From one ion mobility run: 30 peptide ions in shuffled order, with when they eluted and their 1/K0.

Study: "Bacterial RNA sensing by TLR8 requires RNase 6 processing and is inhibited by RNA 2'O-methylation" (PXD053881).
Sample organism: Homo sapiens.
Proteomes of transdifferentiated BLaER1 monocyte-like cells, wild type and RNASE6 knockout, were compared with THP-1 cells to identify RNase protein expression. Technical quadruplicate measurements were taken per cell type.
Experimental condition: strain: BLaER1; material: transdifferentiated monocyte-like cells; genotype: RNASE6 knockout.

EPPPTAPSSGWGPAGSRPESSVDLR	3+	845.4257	50.0	0.929
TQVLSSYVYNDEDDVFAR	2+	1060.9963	72.4	1.205
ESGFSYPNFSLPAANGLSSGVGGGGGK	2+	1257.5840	81.2	1.290
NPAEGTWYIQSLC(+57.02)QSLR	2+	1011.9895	80.2	1.156
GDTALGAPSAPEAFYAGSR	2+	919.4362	59.6	1.088
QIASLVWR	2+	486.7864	54.9	0.808
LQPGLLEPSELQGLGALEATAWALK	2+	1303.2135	93.9	1.356
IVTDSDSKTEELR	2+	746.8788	13.5	1.049
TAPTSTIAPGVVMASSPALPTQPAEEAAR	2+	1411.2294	72.7	1.416
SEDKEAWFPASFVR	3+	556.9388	69.0	0.765
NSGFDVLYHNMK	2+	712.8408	49.4	1.031
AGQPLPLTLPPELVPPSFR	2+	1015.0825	89.7	1.167
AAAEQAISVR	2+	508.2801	16.6	0.845
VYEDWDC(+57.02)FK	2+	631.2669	54.7	0.937
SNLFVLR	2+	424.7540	52.3	0.776
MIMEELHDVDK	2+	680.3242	42.9	0.979
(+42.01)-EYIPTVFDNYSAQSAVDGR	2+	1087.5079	84.7	1.195
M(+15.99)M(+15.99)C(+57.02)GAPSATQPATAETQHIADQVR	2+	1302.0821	74.3	1.491
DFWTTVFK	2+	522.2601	84.7	0.833
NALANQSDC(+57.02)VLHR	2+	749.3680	23.0	1.019
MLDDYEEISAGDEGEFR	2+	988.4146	65.9	1.103
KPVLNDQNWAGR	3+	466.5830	24.0	0.786
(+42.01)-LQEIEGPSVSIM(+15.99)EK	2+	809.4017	60.2	1.042
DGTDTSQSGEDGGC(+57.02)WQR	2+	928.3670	18.9	1.057
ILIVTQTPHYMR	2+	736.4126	46.9	1.076
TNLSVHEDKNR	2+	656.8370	2.8	0.973
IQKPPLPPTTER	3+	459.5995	27.0	0.745
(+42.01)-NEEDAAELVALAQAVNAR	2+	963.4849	87.6	1.279
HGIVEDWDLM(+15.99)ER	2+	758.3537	50.5	1.007
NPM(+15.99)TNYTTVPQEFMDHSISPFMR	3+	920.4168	82.3	0.968